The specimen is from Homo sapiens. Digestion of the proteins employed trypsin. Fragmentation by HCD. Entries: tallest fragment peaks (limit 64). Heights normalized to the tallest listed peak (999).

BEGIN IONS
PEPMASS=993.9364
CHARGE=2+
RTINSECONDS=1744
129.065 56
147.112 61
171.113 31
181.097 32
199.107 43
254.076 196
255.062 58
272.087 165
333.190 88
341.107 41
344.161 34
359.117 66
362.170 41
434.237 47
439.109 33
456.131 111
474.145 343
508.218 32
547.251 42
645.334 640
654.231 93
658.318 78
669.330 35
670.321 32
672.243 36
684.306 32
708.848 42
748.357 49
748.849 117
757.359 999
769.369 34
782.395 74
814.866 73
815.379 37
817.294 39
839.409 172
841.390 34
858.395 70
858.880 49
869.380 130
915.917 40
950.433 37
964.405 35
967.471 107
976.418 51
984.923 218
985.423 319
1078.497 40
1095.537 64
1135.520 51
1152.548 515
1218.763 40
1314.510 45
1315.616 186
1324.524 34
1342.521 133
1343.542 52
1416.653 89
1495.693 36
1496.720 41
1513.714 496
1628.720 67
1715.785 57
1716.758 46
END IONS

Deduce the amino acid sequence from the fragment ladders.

The precursor at m/z 993.9364 with charge 2+ has a neutral mass of 1985.858 Da.

y series, read from the C-terminus, beginning at water plus a proton (19.018):
y1 147.112: +128.094 = K
y2 333.190: +186.078 = W
y3 434.237: +101.047 = T
y5 645.334: +211.097 = a mass that would fit N + P
y6 782.395: +137.061 = H
y7 839.409: +57.014 = G
y8 967.471: +128.062 = Q
y9 1095.537: +128.066 = Q
y10 1152.548: +57.011 = G
y11 1315.616: +163.068 = Y
y12 1416.653: +101.037 = T
y13 1513.714: +97.061 = P
y15 1715.785: +202.071 = a mass that would fit A + M, or D + S
From the end of the y ladder to the whole peptide (MH+): 271.08 = a gap (residues unknown)

b series read N-terminus first; origin at a proton (1.007):
b ion 272.087: +271.080 = a gap (residues unknown)
b ion 359.117: +87.030 = S
b ion 474.145: +115.028 = D
b ion 672.243: +198.098 = a mass that would fit P + T
b ion 1342.521: +670.278 = a gap (residues unknown)

Combined: [271.080]SDPTYGQQGH[211.097]TWK. These steps give only the mass of each gap.

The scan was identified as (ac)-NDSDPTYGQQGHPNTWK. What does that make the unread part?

271.080 = (ac)-ND (calculated 271.080)
211.097 = PN (calculated 211.096)
The peptide's calculated mass is 1985.850 Da.

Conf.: 99%
Assigned peaks:
- y1, 147.112
- y2, 333.190
- y3, 434.237
- y5, 645.334
- y6, 782.395
- y7, 839.409
- y8, 967.471
- y9, 1095.537
- y10, 1152.548
- y11, 1315.616
- y11 2+, 658.318
- y12, 1416.653
- y13, 1513.714
- y13 2+, 757.359
- y14, 1628.720
- y14 2+, 814.866
- y15, 1715.785
- y15 2+, 858.395
- y16 2+, 915.917
- b2, 272.087
- b3, 359.117
- b4, 474.145
- b6, 672.243
- b12, 1342.521
- y8-NH3, 950.433
- y9-NH3, 1078.497
- y10-NH3, 1135.520
- y13-H2O, 1495.693
- y13-H2O 2+, 748.357
- y13-NH3 2+, 748.849
- b2-H2O, 254.076
- b2-NH3, 255.062
- b3-H2O, 341.107
- b4-H2O, 456.131
- b6-H2O, 654.231
- b7-H2O, 817.294
- b12-H2O, 1324.524
- a1, 129.065
- parent-H2O 2+, 984.923
- parent-NH3 2+, 985.423
- PT-CO internal, 171.113
- PT-H2O internal, 181.097
- PT internal, 199.107
- PTY-H2O internal, 344.161
- PTY internal, 362.170
- PTYGQ internal, 547.251